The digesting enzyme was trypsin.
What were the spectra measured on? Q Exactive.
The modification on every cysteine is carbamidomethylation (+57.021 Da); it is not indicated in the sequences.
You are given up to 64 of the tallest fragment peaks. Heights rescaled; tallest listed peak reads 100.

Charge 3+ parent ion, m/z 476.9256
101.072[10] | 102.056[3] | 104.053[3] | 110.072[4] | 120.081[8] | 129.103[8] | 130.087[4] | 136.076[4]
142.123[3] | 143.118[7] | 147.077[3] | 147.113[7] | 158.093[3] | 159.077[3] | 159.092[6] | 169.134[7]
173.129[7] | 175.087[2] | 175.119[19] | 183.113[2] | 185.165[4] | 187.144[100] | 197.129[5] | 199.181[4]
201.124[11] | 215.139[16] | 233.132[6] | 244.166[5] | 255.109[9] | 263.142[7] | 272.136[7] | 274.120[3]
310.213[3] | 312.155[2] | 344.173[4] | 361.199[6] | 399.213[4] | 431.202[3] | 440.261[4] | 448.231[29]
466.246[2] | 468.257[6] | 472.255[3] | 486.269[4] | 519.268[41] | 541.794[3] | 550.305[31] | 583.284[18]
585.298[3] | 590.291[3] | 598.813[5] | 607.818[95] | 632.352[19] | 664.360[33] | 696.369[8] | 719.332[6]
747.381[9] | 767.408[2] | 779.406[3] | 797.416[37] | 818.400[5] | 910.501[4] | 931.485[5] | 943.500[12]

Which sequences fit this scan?
TLDRPVDIASWR
Reliability: high

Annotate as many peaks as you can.
a2 187.144; y10²⁺ 607.818; y4 519.268; b7 797.416; y11²⁺ 664.360; y9²⁺ 550.305; y3 448.231; y5 632.352; y1 175.119; b2 215.139; y8 943.500; y6 747.381; DR internal 272.136; imm. W 159.092; y2 361.199; b4-H2O 468.257; b2-H2O 197.129; y10-H2O²⁺ 598.813; b4 486.269; b8 910.501; b7²⁺ 399.213; y2-NH3 344.173; b7-H2O 779.406; y1-NH3 158.093; y8²⁺ 472.255; y9-NH3²⁺ 541.794; y3-NH3 431.202; SW internal 274.120; AS internal 159.077; b3-H2O 312.155

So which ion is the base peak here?
The m/z 187.144 peak is a2, meaning the first 2 residues (TL), charge 1+, minus CO.